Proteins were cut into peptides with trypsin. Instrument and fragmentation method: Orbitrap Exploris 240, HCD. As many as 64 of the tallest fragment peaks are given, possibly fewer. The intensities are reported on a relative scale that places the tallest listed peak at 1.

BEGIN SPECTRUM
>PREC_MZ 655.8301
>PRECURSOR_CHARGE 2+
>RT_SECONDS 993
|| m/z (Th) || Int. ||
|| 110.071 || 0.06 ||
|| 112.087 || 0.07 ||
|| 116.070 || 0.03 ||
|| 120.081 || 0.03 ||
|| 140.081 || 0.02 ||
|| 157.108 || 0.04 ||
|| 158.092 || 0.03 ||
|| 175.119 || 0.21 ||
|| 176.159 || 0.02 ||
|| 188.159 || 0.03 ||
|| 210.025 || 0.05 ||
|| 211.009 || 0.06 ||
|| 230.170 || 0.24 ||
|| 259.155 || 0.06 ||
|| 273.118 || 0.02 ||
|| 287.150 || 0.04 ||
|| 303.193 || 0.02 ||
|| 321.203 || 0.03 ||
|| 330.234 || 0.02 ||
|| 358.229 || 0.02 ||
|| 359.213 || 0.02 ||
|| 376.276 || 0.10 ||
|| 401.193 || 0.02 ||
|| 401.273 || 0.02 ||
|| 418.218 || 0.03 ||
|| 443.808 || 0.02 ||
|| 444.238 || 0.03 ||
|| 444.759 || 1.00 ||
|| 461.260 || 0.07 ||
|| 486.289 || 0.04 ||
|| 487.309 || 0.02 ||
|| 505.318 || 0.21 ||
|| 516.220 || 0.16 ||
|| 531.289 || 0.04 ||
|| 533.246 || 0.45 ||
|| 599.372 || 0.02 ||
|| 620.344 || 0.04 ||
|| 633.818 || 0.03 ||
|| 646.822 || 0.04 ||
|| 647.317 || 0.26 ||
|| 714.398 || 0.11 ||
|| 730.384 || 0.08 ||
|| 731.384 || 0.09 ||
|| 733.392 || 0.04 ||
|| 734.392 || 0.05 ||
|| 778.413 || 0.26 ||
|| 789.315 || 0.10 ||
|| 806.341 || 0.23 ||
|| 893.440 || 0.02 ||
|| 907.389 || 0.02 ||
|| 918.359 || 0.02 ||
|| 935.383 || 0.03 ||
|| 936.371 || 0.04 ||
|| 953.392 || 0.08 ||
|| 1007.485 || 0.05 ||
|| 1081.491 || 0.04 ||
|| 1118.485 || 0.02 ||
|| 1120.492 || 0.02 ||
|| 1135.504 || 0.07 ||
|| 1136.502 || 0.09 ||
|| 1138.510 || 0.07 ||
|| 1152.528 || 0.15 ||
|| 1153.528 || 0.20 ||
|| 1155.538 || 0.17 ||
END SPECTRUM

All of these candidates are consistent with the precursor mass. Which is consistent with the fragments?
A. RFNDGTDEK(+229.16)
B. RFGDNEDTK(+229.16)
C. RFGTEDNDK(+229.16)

Option A: RFNDGTDEK(+229.16). b and y ions matched to peaks: 10 for A, 4 for B and 3 for C.

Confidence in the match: firm, 99%
Interpreted peaks:
* 112.09 = imm R-NH3
* 120.08 = imm F
* 230.17 = whole tag
* 287.15 = b2-NH3
* 376.28 = y1
* 401.19 = b3-NH3
* 418.22 = b3
* 487.31 = y2-H2O
* 505.32 = y2
* 516.22 = b4-NH3
* 533.25 = b4
* 620.34 = y3
* 646.82 = p-H2O++
* 647.32 = p-NH3++
* 778.41 = y5
* 789.32 = b7-NH3
* 806.34 = b7
* 893.44 = y6
* 907.39 = a8
* 918.36 = b8-NH3
* 935.38 = b8
* 1007.49 = y7